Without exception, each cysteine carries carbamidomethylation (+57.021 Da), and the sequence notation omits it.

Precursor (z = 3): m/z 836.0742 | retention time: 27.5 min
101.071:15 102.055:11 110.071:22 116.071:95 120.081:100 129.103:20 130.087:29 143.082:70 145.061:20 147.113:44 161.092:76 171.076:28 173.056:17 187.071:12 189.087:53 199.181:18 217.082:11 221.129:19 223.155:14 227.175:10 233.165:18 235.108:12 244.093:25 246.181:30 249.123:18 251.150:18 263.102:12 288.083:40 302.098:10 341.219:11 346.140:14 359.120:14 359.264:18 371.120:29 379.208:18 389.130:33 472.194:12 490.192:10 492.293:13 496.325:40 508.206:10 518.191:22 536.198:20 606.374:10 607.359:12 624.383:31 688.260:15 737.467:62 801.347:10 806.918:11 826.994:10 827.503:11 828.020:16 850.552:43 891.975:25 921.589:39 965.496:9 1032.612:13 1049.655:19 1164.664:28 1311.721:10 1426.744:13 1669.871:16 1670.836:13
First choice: STN[Deamidated]GDTFLGGEDFDQALLQHIVK
Certainty: high
Also possible: nothing close
Modified residues: deamidation on N3
Chemical formula: C110H168N28O39
Peak identities: {"101.071": "Q immonium", "102.055": "E immonium", "110.071": "H immonium", "120.081": "F immonium", "129.103": "y1-H2O", "130.087": "y1-NH3", "145.061": "int N[Deamidated]G-CO", "147.113": "y1", "161.092": "a2", "171.076": "b2-H2O", "173.056": "int N[Deamidated]G", "187.071": "int GE", "189.087": "b2", "199.181": "int LL-CO", "217.082": "int TN[Deamidated]", "221.129": "int TF-CO", "223.155": "int HI-CO", "227.175": "int LL", "235.108": "int DF-CO", "244.093": "int DQ", "246.181": "y2", "249.123": "int TF", "251.150": "int HI", "263.102": "int DF", "288.083": "int N[Deamidated]GD", "302.098": "int GED", "359.120": "int GGED", "359.264": "y3", "379.208": "int LQH", "389.130": "int TN[Deamidated]GD", "492.293": "int LLQH", "496.325": "y4", "607.359": "y5-NH3", "624.383": "y5", "737.467": "y6", "806.918": "y14^2+", "850.552": "y7", "891.975": "y16^2+", "921.589": "y8", "1032.612": "y9-NH3", "1049.655": "y9", "1164.664": "y10", "1669.871": "y15"}

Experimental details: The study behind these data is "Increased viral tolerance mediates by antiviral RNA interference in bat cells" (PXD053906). Source species: Pteropus alecto. Sample details: strain: PaKi (bat kidney cell line); material: cell lysate immunoprecipitate; treatment: Sindbis virus (SINV-GFP) infection; dose: MOI 0.5; time: 24 h post infection; extract: J2 anti-dsRNA antibody pull-down. Cleaved with trypsin. Tandem mass spectra were obtained on Q Exactive HF by means of HCD fragmentation.